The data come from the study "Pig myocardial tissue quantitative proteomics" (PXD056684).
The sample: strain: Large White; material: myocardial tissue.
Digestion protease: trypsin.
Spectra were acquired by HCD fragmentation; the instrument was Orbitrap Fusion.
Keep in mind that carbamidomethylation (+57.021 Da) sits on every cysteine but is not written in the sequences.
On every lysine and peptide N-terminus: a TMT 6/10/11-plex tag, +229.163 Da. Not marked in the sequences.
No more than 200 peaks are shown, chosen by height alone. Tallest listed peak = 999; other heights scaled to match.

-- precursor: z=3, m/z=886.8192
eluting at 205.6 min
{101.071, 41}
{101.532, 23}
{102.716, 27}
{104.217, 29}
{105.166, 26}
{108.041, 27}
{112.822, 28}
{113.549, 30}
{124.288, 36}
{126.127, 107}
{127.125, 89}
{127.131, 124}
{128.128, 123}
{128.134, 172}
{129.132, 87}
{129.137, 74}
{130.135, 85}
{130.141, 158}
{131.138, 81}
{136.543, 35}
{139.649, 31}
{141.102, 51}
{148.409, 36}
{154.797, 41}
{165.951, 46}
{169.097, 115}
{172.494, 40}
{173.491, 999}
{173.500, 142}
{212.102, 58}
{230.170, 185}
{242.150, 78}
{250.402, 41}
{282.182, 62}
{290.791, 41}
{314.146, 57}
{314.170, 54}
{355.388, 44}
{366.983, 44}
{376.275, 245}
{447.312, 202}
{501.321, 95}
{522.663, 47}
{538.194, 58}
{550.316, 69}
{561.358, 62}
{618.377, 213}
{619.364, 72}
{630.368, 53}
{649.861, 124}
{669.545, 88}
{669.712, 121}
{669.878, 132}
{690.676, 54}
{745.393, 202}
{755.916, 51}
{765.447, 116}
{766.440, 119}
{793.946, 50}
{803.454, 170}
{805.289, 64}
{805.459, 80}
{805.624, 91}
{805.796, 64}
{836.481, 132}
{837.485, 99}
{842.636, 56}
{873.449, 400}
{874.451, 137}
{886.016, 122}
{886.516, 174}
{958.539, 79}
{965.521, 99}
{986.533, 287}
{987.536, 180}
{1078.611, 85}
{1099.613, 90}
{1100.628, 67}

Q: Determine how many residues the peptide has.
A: 21 amino acid residues.

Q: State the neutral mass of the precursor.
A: Subtract 1.00728 from the m/z and multiply the result by 3: 2657.436 Da.

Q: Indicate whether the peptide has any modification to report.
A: Modifications to report: none.

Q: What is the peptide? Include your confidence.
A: GTLEDQIIQANPALEAFGNAK (confident, 99%)

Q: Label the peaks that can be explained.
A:
- imm(Q), 101.071
- reporter ion, 126.127
- reporter ion, 127.125
- reporter ion, 127.131
- reporter ion, 128.128
- reporter ion, 128.134
- reporter ion, 129.132
- reporter ion, 129.137
- reporter ion, 130.135
- reporter ion, 130.141
- reporter ion, 131.138
- cleaved tag, 230.170
- internal PAL, 282.182
- internal QAN, 314.146
- internal ALE, 314.170
- y1, 376.275
- y2, 447.312
- b3, 501.321
- y3, 561.358
- y4, 618.377
- b4, 630.368
- b5, 745.393
- y5, 765.447
- y6, 836.481
- y6 M+1, 837.485
- b6, 873.449
- b6 M+1, 874.451
- a7, 958.539
- y7, 965.521
- b7, 986.533
- b7 M+1, 987.536
- y8, 1078.611
- b8, 1099.613